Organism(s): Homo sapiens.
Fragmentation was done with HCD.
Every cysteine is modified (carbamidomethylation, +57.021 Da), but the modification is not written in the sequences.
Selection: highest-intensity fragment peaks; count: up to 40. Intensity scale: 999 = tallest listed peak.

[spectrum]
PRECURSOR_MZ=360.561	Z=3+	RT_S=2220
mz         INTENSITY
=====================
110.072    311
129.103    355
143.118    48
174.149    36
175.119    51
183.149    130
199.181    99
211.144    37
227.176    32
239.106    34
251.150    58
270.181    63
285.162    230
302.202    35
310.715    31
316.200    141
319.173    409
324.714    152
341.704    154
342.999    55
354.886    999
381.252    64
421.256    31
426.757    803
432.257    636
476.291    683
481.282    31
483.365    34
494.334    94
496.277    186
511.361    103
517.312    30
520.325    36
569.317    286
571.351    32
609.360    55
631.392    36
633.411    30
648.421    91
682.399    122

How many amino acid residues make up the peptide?
It contains 10 residues.

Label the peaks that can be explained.
175.119 [y1]; 319.173 [y3]; 432.257 [y4]; 569.317 [y5]; 285.162 [y5 2+]; 682.399 [y6]; 341.704 [y6 2+]; 426.757 [y8 2+]; 476.291 [y9 2+]; 511.361 [b5]; 648.421 [b6]; 324.714 [b6 2+]; 381.252 [b7 2+]; 211.144 [b2-NH3]; 494.334 [b5-NH3]; 631.392 [b6-NH3]; 316.200 [b6-NH3 2+]; 483.365 [a5]; 354.886 [prec-NH3 3+]; 199.181 [IL-CO internal]; 227.176 [IL internal]; 251.150 [LH internal]; 270.181 [VGI internal]; 421.256 [GILH internal]; 110.072 [immonium H]

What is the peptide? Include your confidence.
KVGILHLGSR
Match confidence: 0.99

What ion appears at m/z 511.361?
The peak at m/z 511.361 belongs to b5, i.e. the first 5 residues (KVGIL), charge 1+.

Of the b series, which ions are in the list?
b5, b6 and b7.